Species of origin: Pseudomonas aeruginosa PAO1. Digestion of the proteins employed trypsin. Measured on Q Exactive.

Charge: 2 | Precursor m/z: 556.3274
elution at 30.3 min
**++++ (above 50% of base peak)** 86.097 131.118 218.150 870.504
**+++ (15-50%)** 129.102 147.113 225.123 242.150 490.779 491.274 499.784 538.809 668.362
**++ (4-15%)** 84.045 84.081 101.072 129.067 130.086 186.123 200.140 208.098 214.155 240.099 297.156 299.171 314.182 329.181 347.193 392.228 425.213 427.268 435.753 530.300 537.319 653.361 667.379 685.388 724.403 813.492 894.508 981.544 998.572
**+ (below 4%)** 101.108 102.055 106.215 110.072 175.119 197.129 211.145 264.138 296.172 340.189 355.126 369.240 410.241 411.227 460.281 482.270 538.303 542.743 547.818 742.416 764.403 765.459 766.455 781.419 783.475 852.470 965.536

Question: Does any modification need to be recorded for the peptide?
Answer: No, none to report.

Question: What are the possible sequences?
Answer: LQGKQPLEAK
P(correct): 0.99

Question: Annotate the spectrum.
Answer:
* 147.113 = y1
* 218.150 = y2
* 347.193 = y3
* 460.281 = y4
* 685.388 = y6
* 813.492 = y7
* 870.504 = y8
* 435.753 = y8++
* 998.572 = y9
* 499.784 = y9++
* 242.150 = b2
* 299.171 = b3
* 427.268 = b4
* 765.459 = b7
* 894.508 = b8
* 965.536 = b9
* 129.102 = y1-H2O
* 130.086 = y1-NH3
* 200.140 = y2-H2O
* 329.181 = y3-H2O
* 667.379 = y6-H2O
* 668.362 = y6-NH3
* 981.544 = y9-NH3
* 490.779 = y9-H2O++
* 491.274 = y9-NH3++
* 225.123 = b2-NH3
* 410.241 = b4-NH3
* 537.319 = b5-H2O
* 538.303 = b5-NH3
* 214.155 = a2
* 547.818 = precursor-NH3++
* 186.123 = int GK
* 211.145 = int PL
* 314.182 = int QGK
* 340.189 = int PLE
* 411.227 = int PLEA
* 84.045 = imm. E-H2O
* 84.081 = imm. K-NH3
* 86.097 = imm. L/I
* 101.072 = imm. Q
* 101.108 = imm. K
* 102.055 = imm. E

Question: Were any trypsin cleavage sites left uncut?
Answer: Yes: after K4 (1 in all).

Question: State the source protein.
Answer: Acyl-homoserine lactone acylase PvdQ (pvdQ, Q9I194), residues 521 to 530.

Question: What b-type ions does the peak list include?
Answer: b2, b3, b4, b7, b8 and b9.